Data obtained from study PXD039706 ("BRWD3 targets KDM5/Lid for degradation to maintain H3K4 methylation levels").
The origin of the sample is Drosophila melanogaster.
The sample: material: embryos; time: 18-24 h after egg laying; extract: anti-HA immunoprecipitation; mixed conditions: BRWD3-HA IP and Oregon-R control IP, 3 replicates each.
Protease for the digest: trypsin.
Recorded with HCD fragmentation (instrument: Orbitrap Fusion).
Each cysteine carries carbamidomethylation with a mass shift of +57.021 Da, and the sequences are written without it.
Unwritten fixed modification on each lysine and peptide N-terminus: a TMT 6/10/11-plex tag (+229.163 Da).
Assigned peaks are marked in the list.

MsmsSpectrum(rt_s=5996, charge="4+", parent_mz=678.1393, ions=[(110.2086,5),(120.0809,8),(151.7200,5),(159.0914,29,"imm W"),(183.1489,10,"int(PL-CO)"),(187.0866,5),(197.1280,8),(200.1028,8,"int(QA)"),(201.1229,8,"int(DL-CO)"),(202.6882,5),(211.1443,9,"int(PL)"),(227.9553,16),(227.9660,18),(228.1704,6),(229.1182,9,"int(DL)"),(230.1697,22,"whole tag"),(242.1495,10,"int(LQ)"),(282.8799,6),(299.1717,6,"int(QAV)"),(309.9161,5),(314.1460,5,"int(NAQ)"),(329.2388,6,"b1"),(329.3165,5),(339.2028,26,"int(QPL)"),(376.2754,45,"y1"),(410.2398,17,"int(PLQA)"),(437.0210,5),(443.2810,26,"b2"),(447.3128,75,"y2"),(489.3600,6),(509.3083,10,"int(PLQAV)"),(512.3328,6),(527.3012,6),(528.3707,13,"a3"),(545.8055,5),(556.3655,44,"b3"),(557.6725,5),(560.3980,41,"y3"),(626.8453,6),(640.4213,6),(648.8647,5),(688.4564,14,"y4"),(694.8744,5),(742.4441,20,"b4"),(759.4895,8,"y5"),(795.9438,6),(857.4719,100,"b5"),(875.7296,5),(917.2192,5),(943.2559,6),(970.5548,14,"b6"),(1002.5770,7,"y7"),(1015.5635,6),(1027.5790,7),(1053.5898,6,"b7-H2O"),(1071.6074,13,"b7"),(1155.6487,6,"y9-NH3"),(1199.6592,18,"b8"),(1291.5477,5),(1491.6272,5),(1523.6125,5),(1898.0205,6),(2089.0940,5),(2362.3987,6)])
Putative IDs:
#1 VNIWDLTQPLQAVENAQLAK, confident
Modified residues: only the fixed ones; Calculated monoisotopic mass: 2708.5267 Da; Error: +0.5 ppm; Explained intensity: 74%; Bonds covered: 14 of 19; Protein match: Glutamate-rich WD repeat-containing protein 1 (l(2)09851, Q8SYL1); Residues: 186-205; Neutral mass: 2708.528 Da